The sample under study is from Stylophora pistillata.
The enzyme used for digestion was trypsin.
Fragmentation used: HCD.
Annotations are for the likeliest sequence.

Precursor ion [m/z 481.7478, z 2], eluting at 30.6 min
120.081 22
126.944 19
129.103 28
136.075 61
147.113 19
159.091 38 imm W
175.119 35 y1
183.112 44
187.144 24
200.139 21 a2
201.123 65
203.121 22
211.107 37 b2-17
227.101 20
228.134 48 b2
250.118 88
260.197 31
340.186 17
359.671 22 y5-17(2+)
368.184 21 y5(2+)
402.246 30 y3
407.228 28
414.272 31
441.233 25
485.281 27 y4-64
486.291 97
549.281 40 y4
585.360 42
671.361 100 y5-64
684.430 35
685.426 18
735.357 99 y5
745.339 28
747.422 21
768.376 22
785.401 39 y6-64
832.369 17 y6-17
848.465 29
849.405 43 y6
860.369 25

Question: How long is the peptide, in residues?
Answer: It contains 7 residues.

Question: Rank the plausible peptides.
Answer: LNWM[Oxidation]NLR (0.99)